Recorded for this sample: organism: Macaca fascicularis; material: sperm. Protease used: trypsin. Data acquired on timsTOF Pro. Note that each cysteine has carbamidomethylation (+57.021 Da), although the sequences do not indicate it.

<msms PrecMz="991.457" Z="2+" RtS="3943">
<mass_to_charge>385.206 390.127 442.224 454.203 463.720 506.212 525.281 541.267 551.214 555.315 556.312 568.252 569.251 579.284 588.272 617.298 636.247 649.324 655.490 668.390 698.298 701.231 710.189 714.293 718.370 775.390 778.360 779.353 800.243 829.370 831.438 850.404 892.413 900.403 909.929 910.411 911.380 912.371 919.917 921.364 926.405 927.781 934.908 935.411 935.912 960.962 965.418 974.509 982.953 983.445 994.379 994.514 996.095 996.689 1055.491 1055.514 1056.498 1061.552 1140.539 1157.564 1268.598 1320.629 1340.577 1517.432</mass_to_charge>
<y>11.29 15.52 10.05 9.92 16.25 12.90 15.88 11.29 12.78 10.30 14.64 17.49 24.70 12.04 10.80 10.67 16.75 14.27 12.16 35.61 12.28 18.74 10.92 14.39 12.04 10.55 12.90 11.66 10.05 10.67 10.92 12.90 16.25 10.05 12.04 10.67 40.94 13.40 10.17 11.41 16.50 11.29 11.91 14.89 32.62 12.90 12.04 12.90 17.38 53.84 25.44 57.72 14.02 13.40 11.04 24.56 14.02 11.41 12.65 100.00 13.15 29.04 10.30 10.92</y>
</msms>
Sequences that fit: {"IGNWNEDVYLEEELMK": 0.90}
Modified residues: none; Elemental formula: C88H132N20O30S; Calculated mass: 1980.9139 Da; Share of listed intensity explained: 19%; Bond coverage: 4 of 15; Observed mass: 1980.899 Da; Order not shown by the fragments: G2-E6, D7-L10, E12-K16
Annotated peaks: b_4-17 at 454.203 | b_5-17 at 568.252 | y_5 at 649.324 | y_6 at 778.360 | b_8-18 at 910.411 | b_8-17 at 911.380 | y_15-17^2 at 926.405 | y_15^2 at 934.908 | y_15^2 isotope at 935.411 | y_15^2 2nd isotope at 935.912 | p-17^2 at 982.953 | y_10 at 1268.598